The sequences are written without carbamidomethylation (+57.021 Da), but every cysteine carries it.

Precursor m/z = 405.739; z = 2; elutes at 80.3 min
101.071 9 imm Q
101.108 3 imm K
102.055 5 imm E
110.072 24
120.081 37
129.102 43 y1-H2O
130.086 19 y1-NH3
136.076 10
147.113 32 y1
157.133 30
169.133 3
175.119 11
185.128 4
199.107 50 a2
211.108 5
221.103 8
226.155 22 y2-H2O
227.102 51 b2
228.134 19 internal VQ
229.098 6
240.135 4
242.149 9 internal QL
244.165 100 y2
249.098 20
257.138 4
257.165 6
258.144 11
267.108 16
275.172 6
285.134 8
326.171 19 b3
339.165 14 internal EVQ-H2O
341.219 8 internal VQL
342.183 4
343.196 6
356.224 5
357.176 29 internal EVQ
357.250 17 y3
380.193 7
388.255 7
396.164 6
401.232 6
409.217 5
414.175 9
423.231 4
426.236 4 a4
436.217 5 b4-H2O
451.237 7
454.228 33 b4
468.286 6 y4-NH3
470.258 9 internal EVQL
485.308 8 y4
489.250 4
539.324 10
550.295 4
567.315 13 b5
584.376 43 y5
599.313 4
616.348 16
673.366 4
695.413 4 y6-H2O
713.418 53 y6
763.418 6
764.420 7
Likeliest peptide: PEVQLPK, 99%
Theoretical neutral mass: 809.4647 Da
Share of listed intensity explained: 65%
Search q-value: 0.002
Protein match: Periaxin (Prx, O55103)
Protein's organism: Mus musculus
Neutral mass: 809.463 Da
Termini: one end was not made by the enzyme
Order not shown by the fragments: none

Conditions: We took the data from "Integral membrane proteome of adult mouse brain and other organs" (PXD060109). Organism of origin: Mus musculus. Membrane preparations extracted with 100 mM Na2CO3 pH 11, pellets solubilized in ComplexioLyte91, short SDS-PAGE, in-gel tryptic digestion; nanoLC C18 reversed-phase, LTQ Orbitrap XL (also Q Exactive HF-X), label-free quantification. The sample: genotype: wild type; material: skeletal muscle; extract: integral membrane fraction (carbonate-extracted); time: adult. Proteolysis was carried out with trypsin.